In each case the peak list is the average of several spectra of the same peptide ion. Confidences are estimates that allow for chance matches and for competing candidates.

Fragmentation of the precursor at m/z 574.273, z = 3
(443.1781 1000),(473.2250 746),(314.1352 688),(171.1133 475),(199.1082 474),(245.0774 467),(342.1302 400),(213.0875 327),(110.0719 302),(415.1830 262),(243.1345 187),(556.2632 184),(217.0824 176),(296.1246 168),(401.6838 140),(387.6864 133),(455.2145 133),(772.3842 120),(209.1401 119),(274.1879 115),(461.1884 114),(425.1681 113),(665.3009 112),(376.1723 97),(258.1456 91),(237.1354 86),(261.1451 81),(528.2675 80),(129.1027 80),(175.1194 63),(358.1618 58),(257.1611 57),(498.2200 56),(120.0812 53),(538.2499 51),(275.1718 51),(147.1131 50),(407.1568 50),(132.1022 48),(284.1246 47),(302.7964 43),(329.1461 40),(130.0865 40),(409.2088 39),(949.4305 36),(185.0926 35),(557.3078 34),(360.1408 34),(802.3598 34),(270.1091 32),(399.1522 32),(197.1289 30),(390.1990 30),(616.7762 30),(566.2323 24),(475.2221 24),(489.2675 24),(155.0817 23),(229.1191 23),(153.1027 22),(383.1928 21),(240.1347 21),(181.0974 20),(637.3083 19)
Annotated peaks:
110.0719  immonium H
401.6838  b8^2
772.3842  y7
209.1401  a2
665.3009  b7
258.1456  y2-17
237.1354  b2
129.1027  y1-18
257.1611  y2-18
120.0812  immonium F
275.1718  y2
147.1131  y1
130.0865  y1-17
949.4305  b9
802.3598  b8
390.1990  y3
616.7762  b12^2
475.2221  b9^2
489.2675  y4
637.3083  a7
Top hit: HVEANGGHFPADVDQK (0.99)
Residues the ladder does not order: H1-V2, E3-G7, P10-D12

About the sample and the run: This sample is of Escherichia coli origin. Fragmented using HCD.